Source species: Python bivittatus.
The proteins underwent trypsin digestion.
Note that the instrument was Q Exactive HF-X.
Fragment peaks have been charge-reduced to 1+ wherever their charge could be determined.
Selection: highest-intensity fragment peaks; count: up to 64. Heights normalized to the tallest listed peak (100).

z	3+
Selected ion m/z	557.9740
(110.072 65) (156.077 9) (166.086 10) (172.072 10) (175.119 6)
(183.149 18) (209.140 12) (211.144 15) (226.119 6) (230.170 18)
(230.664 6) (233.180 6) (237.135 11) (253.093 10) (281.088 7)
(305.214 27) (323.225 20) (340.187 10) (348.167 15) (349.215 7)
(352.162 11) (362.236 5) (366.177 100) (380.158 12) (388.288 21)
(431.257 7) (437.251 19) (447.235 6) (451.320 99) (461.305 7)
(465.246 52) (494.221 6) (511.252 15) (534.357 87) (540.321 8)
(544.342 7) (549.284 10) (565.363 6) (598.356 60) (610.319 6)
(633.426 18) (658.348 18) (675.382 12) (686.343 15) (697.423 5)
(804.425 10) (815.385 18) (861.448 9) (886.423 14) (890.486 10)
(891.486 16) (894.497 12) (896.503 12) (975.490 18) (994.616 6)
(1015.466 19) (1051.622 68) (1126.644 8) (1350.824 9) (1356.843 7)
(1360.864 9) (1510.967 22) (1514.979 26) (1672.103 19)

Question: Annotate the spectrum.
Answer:
110.07 → imm H
305.21 → whole tag
340.19 → int PLE
348.17 → b3-H2O
349.22 → y3++
352.16 → int DHV
366.18 → b3
437.25 → a4
447.24 → b4-H2O
451.32 → y1
465.25 → b4
511.25 → int PLEGN
534.36 → y2-CH4SO
598.36 → y2
610.32 → int PLEGNV
633.43 → y3-CH4SO
675.38 → b6
697.42 → y3
804.43 → b7
861.45 → b8
975.49 → b9

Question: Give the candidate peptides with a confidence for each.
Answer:
  IDHVPLEGNVM(+15.99)K(+304.21), probability 0.99

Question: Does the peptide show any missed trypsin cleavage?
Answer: No, none.